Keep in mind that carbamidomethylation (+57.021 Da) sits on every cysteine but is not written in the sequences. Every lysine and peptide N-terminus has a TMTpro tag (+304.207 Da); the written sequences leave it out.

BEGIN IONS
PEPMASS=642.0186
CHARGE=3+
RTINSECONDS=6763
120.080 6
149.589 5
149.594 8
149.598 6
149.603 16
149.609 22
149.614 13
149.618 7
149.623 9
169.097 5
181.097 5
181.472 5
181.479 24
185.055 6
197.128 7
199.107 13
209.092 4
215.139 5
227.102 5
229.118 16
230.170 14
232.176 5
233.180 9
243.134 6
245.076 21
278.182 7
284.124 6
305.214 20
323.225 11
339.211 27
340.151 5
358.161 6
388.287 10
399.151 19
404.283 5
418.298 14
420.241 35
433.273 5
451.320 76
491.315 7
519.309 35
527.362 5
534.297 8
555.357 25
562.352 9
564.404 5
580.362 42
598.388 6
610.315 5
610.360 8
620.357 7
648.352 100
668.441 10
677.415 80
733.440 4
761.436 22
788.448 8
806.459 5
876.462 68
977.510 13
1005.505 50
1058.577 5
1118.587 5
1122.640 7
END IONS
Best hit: DVELN[Deamidated]ELEPEK
Assignment confidence: 99%
Molecular formula: C72[13C]14H140N14[15N]4O30 | Theoretical neutral mass: 1923.0334 Da | Mass error: +0.3 ppm | Matched intensity: 68% | Bonds covered: 10 of 10 | Protein: Amino acid transporter heavy chain SLC3A2 (Slc3a2, P10852) | Location: 11-21 | Protein's organism: Mus musculus | Measured neutral mass: 1923.034 Da
Interpreted peaks:
451.320  y1
580.362  y2
677.415  y3
339.211  y3^2
806.459  y4
420.241  b1
519.309  b2
648.352  b3
761.436  b4
876.462  b5
1005.505  b6
1118.587  b7
562.352  y2-H2O
788.448  y4-H2O
491.315  a2
620.357  a3
733.440  a4
977.510  a6
199.107  internal EP-CO
209.092  internal EP-H2O
215.139  internal EL-CO
227.102  internal EP
229.118  internal VE
243.134  internal EL
245.076  internal N[Deamidated]E
340.151  internal ELN[Deamidated]-H2O
358.161  internal ELN[Deamidated]
305.214  intact tag

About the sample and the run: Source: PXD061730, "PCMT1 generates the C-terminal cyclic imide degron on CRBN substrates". The study covers Homo sapiens and Mus musculus. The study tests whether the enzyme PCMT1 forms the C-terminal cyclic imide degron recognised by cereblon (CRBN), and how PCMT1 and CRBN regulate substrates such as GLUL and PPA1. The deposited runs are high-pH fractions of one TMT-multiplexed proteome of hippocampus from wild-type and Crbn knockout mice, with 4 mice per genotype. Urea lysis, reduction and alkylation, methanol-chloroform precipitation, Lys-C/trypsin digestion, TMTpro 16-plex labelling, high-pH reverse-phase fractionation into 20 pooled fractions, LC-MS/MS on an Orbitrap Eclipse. Sample conditions: run type: fraction series; material: hippocampus; tmt channels: wild type and Crbn knockout mice (4 each); fraction: 4. The protease here was trypsin. Recorded with HCD fragmentation (instrument: Orbitrap Eclipse).